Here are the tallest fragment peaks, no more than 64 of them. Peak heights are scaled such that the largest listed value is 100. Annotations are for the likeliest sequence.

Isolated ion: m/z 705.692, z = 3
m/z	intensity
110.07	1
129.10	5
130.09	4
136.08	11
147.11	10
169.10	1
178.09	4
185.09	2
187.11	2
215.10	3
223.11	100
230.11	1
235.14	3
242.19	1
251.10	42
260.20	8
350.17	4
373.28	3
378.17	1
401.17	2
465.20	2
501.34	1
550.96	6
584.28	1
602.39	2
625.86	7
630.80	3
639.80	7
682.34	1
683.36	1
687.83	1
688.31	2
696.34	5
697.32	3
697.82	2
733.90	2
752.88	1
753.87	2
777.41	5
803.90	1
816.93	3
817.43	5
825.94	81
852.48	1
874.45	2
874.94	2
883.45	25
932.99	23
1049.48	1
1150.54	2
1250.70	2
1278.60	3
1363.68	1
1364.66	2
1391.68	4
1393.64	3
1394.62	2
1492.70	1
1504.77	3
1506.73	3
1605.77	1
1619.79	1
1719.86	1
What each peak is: 147.11 (y1+) | 260.20 (y2+) | 373.28 (y3+) | 501.34 (y4+) | 602.39 (y5+) | 852.48 (y7+) | 1250.70 (y10+) | 625.86 (y10++) | 733.90 (y12++) | 777.41 (y13++) | 825.94 (y14++) | 883.45 (y15++) | 932.99 (y16++) | 251.10 (b2+) | 350.17 (b3+) | 465.20 (b4+) | 129.10 (y1-H2O+) | 130.09 (y1-NH3+) | 242.19 (y2-H2O+) | 816.93 (y14-H2O++) | 817.43 (y14-NH3++) | 874.45 (y15-H2O++) | 874.94 (y15-NH3++) | 223.11 (a2+) | 185.09 (int PS) | 187.11 (int VD-CO) | 215.10 (int VD) | 230.11 (int TQ) | 378.17 (int YVD) | 401.17 (int DPST) | 136.08 (imm(Y))
Hits:
1. SYVDPSTDERLSYTQLLK 0.99
Formula: C93H147N23O33
Monoisotopic mass: 2114.0532 Da
Intensity explained: 83%
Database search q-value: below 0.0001
Species: Mus musculus

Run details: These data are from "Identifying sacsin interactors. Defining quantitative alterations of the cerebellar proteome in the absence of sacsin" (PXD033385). The study covers Homo sapiens and Mus musculus. Sample conditions: strain: C57BL/6; material: cerebellum; genotype: Sacs knockout; extract: whole tissue lysate (8 M urea); method: Orbitrap Exploris 480. Peptides were produced with trypsin as the protease. The technique used to fragment the peptides was HCD.